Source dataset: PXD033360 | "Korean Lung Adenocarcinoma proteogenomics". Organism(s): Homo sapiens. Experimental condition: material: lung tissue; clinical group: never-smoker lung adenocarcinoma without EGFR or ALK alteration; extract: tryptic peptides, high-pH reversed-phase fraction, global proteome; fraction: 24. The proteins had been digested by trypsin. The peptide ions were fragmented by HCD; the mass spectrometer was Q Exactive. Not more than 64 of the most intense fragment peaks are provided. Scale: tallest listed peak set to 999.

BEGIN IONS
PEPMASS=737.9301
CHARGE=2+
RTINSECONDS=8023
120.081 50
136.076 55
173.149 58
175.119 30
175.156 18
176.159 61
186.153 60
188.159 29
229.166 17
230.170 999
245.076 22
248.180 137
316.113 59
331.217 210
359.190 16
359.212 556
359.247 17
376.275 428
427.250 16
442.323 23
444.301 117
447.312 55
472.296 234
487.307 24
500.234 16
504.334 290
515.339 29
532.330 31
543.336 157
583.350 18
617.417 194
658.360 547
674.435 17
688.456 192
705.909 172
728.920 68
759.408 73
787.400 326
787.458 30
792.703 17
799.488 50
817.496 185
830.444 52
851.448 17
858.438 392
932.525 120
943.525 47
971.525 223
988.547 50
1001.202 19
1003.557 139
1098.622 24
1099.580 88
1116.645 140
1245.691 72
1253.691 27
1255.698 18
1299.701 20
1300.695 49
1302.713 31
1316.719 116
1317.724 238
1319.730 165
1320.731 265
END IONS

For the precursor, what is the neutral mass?
1473.846 Da, found by subtracting 1.00728 from the m/z and multiplying the difference by 2.

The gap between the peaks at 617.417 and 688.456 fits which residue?
The spacing comes out at 71.039. That corresponds to alanine (A), residue mass 71.037.

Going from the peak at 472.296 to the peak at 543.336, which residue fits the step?
A residue mass of 71.037, that of alanine (A), matches the observed gap of 71.040.

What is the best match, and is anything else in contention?
#1 [+229.1629]-ELADEALQK[+229.1629] [confident]

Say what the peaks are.
230.170	whole tag
245.076	internal DE
316.113	internal ADE
331.217	a1
359.212	b1
359.247	y1-NH3
376.275	y1
444.301	a2
472.296	b2
487.307	y2-NH3
504.334	y2
515.339	a3
543.336	b3
617.417	y3
658.360	b4
688.456	y4
728.920	prec-H2O²⁺
759.408	a5
787.400	b5
799.488	y5-H2O
817.496	y5
830.444	a6
858.438	b6
932.525	y6
943.525	a7
971.525	b7
1003.557	y7
1099.580	b8
1116.645	y8

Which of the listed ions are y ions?
y1, y2, y3, y4, y5, y6, y7 and y8.

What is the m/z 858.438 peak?
m/z 858.438 is assigned as b6, that is, the first 6 residues (ELADEA), charge 1+.

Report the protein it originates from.
Acetyl-coenzyme A synthetase, cytoplasmic (ACSS2, Q9NR19), residues 228 to 236.

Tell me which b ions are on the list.
b1, b2, b3, b4, b5, b6, b7 and b8.